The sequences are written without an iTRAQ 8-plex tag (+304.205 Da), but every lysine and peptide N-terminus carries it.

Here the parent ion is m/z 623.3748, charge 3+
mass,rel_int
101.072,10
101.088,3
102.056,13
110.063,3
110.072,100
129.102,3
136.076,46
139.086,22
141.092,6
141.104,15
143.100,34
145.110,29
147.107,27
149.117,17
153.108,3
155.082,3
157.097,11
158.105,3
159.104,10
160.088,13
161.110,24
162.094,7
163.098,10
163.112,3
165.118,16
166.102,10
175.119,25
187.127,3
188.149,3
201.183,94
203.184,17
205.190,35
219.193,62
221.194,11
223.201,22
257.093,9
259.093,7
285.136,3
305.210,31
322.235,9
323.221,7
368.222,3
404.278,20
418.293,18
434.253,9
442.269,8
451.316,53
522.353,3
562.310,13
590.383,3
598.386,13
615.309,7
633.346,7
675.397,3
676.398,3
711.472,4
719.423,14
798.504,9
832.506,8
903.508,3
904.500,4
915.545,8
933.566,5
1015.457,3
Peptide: VSVELTHSLFK
ID confidence: 99%
Mods: only the fixed ones | Chemical formula: C72[13C]14H142N20[15N]2O23 | Calculated mass: 1867.1029 Da | Mass error: -0.2 ppm | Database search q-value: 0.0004 | Precursor neutral mass: 1867.103 Da | Residues whose order the peaks leave open: S2-V3
Peak labels:
- imm. E, 102.056
- imm. H, 110.072
- whole tag, 305.210
- b1, 404.278
- y1, 451.316
- b3, 590.383
- y2, 598.386
- y3, 711.472
- b4, 719.423
- y4, 798.504
- b5, 832.506
- b6-H2O, 915.545
- b6, 933.566

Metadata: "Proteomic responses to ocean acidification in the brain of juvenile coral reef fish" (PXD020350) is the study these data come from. The sample derives from Acanthochromis polyacanthus. The sample was digested using trypsin. Note that the instrument was Q Exactive HF.